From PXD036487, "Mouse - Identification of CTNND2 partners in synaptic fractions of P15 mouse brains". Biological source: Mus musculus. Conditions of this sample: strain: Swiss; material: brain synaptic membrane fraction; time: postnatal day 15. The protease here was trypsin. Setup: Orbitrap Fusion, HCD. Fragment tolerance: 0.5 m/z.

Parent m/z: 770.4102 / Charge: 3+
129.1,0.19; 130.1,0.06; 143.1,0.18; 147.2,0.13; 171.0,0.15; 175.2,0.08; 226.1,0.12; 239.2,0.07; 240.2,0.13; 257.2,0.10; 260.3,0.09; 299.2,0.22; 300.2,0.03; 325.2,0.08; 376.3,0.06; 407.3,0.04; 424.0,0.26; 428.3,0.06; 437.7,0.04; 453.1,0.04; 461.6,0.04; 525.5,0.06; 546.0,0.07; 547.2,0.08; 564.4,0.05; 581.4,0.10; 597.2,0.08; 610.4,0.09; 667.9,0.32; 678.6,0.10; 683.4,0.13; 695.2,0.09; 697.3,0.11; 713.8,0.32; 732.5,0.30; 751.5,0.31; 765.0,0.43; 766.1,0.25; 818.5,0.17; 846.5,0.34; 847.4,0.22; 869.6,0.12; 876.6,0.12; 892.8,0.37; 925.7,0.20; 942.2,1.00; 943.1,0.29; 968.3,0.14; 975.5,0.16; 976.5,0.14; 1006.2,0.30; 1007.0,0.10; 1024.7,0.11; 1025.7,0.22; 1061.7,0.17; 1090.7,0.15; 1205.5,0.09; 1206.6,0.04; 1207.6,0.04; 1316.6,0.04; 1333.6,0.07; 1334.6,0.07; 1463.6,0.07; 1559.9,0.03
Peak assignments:
* 942.2 = y17++
* 846.5 = y8
* 713.8 = y19+++
* 751.5 = b7
* 732.5 = b13++
* 1006.2 = y18++
* 424.0 = y8++
* 1025.7 = b19++
* 847.4 = y8 13C
* 299.2 = b3
* 129.1 = y1-H2O
* 143.1 = a2
* 975.5 = y9
* 171.0 = b2
* 1090.7 = y10
* 147.2 = y1
* 1205.5 = y11
* 260.3 = y2
* 610.4 = b11++
* 547.2 = y5-H2O or b15-H2O+++
* 1334.6 = b12
* 1333.6 = y12
* 546.0 = y10++
* 1463.6 = b13
* 376.3 = b7++
* 1206.6 = y11 13C
* 407.3 = y3
Sequence: AVQKPVQPKQDDEPPSSAFIK - 0.99
Mods: none; Formula: C103H165N27O33; Precursor error: +1.1 ppm; Intensity explained: 53%; Bond coverage: 12 of 20; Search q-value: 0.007; Protein: Small ribosomal subunit protein uS15m (Mrps15, Q9DC71); Residues: 54-74; Measured neutral mass: 2308.209 Da